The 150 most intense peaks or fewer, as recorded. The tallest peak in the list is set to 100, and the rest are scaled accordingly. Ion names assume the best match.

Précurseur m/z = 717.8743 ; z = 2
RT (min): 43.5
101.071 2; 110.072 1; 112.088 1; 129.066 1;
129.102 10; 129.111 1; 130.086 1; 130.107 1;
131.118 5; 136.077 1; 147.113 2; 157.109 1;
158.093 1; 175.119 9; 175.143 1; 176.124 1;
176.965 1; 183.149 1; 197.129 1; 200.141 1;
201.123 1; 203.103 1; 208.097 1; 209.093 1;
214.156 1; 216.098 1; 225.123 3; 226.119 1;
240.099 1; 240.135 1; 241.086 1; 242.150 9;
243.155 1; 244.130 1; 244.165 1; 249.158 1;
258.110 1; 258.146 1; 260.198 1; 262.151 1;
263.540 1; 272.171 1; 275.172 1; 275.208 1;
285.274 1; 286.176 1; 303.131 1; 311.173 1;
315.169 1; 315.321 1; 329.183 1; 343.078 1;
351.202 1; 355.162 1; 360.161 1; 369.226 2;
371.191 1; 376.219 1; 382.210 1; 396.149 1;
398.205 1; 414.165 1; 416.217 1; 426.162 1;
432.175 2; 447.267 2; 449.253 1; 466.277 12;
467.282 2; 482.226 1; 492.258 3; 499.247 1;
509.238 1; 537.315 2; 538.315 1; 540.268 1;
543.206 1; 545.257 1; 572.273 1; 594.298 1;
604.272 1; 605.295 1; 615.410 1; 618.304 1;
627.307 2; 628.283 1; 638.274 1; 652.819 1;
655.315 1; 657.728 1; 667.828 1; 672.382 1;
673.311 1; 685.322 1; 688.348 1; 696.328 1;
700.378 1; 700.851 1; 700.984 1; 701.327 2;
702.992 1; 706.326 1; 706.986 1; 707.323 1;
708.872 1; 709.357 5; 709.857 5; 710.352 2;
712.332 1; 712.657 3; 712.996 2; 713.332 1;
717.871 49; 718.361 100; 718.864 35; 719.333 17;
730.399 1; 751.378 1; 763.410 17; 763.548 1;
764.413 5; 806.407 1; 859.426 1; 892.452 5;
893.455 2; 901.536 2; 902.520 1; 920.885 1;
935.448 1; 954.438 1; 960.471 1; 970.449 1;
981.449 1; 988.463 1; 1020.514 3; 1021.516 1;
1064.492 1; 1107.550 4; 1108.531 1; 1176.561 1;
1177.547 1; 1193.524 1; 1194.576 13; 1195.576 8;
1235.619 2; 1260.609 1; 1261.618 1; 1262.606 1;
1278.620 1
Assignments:
- y1 +R, 175.119
- y4 +GSK, 447.267
- y11, 1278.620
- b6, 730.399
- b7 +E, 859.426
- b8 +E, 988.463
- b11 +GSK, 1260.609
- y1-NH3, 158.093
- b8-H2O, 970.449
- a1, 129.111
- a8, 960.471
- parent-H2O²⁺, 708.872
- parent-NH3²⁺, 709.357
- y1 iso1, 176.124
- parent-NH3²⁺ iso1, 709.857
- parent-NH3²⁺ iso2, 710.352
- b11 iso1, 1261.618
Assignment: RMSLIEEEGSKR [good, 85%]
Mods: none
Error: +3.1 ppm
Cleavages seen: 5 of 11
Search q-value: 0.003
Organism: Homo sapiens
Neutral mass: 1433.734 Da
Residues the ladder does not order: M2-E6, G9-K11

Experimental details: Organisms in this study: Homo sapiens and Mus musculus. The enzyme used for digestion was trypsin. Instrument | Q Exactive.